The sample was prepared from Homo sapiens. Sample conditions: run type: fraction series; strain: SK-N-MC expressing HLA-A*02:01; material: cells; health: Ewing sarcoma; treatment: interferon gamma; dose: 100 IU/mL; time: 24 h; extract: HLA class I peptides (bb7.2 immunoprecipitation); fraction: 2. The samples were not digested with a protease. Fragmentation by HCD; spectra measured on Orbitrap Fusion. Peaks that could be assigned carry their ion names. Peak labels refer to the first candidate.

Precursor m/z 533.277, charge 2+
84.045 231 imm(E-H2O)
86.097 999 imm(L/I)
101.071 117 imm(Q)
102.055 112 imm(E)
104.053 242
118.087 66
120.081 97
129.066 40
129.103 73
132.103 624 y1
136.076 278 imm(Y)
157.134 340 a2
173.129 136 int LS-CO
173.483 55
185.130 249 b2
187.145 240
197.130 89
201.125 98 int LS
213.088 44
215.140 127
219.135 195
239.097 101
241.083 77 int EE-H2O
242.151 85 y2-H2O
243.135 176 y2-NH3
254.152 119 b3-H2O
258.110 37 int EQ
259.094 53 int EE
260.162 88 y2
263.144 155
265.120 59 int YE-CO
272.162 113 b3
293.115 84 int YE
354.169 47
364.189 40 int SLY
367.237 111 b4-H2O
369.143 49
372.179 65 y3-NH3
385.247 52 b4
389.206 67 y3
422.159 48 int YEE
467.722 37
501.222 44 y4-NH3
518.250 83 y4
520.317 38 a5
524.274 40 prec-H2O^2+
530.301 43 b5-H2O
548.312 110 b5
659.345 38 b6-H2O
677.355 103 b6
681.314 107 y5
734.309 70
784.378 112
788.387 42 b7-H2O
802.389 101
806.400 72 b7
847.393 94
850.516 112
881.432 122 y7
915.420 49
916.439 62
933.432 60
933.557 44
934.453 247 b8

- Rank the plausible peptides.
  ALSLYEEQL [99%]

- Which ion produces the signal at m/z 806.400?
  For m/z 806.400, the assignment is b7: the first 7 residues (ALSLYEE), charge 1+.

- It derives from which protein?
  Spermine synthase (SMS, P52788), residues 324 to 332.

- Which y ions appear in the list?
  y1, y2, y3, y4, y5 and y7.